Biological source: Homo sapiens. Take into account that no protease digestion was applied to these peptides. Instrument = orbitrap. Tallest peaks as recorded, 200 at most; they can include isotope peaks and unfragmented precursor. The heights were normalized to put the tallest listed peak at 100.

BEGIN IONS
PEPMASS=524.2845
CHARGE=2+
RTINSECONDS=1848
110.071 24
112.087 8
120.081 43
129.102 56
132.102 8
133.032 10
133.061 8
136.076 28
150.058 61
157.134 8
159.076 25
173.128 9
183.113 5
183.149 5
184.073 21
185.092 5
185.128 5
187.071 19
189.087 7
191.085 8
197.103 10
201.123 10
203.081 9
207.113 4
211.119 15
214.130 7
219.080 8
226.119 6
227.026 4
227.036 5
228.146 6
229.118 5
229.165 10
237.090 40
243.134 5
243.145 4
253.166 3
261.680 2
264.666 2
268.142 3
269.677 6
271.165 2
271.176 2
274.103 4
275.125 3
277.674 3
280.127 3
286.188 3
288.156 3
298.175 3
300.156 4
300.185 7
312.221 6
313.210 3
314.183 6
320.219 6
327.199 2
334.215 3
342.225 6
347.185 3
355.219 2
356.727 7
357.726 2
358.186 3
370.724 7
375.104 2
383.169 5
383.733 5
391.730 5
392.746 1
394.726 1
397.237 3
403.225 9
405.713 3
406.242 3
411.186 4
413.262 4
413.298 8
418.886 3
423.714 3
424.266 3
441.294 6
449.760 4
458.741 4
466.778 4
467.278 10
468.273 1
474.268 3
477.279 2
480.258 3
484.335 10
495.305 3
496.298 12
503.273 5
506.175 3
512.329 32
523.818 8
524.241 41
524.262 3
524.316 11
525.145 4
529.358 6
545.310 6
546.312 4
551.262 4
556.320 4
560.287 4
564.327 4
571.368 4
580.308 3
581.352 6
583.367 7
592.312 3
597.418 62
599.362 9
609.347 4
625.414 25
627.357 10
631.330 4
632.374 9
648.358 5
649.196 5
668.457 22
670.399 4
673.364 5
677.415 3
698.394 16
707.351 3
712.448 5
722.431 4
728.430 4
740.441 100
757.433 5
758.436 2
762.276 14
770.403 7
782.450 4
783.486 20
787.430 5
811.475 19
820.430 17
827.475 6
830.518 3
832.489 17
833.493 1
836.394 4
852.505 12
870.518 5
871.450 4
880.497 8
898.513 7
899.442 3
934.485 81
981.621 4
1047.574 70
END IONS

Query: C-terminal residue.
It is methionine (M).

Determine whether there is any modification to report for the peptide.
No, nothing to report.

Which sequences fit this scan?
1. GRKVAIDASM [99%]

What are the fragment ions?
112.09 (imm R-NH3), 150.06 (y1+), 197.10 (b2-NH3+), 214.13 (b2+), 219.08 (y2-H2O+), 237.09 (y2+), 274.10 (int(DAS)), 300.16 (int(AID)), 313.21 (b6++), 342.23 (b3+), 370.72 (b7++), 397.24 (b8-H2O++), 406.24 (b8++), 413.30 (a4+), 424.27 (b4-NH3+), 441.29 (b4+), 449.76 (b9++), 484.34 (a5+), 495.31 (b5-NH3+), 512.33 (b5+), 597.42 (a6+), 625.41 (b6+), 712.45 (a7+), 722.43 (b7-H2O+), 740.44 (b7+), 783.49 (a8+), 811.48 (b8+), 870.52 (a9+), 880.50 (b9-H2O+), 898.51 (b9+)